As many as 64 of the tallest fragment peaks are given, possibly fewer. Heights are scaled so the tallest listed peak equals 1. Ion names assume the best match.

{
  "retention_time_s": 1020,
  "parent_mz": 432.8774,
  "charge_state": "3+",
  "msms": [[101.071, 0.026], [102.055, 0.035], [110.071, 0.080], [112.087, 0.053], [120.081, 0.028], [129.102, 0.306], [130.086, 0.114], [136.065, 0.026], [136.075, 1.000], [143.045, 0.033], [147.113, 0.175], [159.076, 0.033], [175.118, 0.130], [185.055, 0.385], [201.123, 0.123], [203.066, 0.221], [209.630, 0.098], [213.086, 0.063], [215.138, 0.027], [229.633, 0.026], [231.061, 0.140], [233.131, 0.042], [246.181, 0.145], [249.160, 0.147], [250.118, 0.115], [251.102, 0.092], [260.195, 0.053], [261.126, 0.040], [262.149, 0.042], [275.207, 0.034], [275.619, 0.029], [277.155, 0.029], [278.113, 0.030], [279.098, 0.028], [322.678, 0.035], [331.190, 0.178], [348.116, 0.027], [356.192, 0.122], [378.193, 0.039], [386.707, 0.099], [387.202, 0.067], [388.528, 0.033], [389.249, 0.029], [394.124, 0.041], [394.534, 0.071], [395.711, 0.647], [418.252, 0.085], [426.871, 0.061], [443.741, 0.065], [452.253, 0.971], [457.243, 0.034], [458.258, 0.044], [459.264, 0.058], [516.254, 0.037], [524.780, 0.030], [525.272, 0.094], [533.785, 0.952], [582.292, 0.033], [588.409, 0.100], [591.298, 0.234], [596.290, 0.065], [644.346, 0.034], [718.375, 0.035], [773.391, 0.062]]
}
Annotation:
  175.118 y1
  262.149 y2
  418.252 y3
  209.630 y3++
  331.190 y5++
  395.711 y6++
  452.253 y7++
  533.785 y8++
  356.192 y8+++
  591.298 y9++
  394.534 y9+++
  231.061 b2
  394.124 b3
  516.254 y4-NH3
  644.346 y5-NH3
  322.678 y5-NH3++
  773.391 y6-NH3
  386.707 y6-H2O++
  387.202 y6-NH3++
  443.741 y7-NH3++
  524.780 y8-H2O++
  525.272 y8-NH3++
  582.292 y9-H2O++
  203.066 a2
  426.871 parent-H2O+++
  249.160 internal YI-CO
  251.102 internal DY-CO
  277.155 internal YI
  279.098 internal DY
  102.055 immonium E
  112.087 immonium R-NH3
  136.075 immonium Y
Best candidate: DDYIEKDRSR
ID confidence: confident
Competing matches: nothing close
PTMs: none
Formula: C53H85N17O21
Calculated mass: 1295.6106 Da
Precursor error: -0.2 ppm
Explained intensity: 71%
Organism: Marchantia polymorpha
Order not shown by the fragments: K6-D7

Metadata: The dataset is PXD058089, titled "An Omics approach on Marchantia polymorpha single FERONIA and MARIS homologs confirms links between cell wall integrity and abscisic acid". organism=Marchantia polymorpha. The sample: run type: fraction series; material: thallus with rhizoids; pooled conditions: Tak-1, Tak-2, Mpfer-1, Mpmri-1; extract: strong cation exchange fractionation; fraction: SCX fraction 8. Digestion enzyme: trypsin. Spectra were acquired by HCD fragmentation; the instrument was Q Exactive Plus.